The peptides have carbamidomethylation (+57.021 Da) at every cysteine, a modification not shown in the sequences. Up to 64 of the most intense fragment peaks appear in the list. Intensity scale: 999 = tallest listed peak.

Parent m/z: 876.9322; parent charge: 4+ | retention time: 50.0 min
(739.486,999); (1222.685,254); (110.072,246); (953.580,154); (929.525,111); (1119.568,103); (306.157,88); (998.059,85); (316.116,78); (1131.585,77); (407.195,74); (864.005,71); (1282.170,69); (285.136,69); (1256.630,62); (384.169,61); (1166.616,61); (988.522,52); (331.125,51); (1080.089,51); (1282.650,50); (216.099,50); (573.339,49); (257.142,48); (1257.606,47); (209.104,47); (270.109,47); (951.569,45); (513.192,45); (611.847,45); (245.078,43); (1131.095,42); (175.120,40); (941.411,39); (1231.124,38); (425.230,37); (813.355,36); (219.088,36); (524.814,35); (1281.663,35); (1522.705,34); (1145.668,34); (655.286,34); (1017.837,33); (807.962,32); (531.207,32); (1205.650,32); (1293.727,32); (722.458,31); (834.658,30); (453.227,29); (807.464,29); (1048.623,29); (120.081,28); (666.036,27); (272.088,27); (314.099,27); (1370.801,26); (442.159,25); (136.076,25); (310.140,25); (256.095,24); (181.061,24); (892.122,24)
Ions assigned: 110.072 is imm H; 120.081 is imm F; 136.076 is imm Y; 175.120 is y1; 257.142 is int(HF-CO); 285.136 is int(HF); 310.140 is int(PPD); 407.195 is int(PPPD); 524.814 is y9 2+; 573.339 is y10 2+; 722.458 is y6-NH3; 739.486 is y6; 807.464 is y14 2+; 807.962 is y14 2+ isotope; 864.005 is y15 2+; 929.525 is y16 2+; 951.569 is y8; 998.059 is y17 2+; 1048.623 is y9; 1145.668 is y10; 1370.801 is y12
Possible peptides:
1. [Acetyl]-AHFSDSAQTEACYHMLSRPQPPPDPLLLQR, probability 0.90
PTMs: acetylation on the N-terminus
Chemical formula: C153H234N44O47S2
Monoisotopic mass: 3503.6714 Da
Intensity explained: 49%
Backbone bonds with an ion: 10 of 29
Taxon: Homo sapiens
Order taken from the database: A1-Y13, S17-R18, P19-Q20, P23-D24, P25-Q29

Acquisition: Species of origin: Homo sapiens. Fragmented using HCD.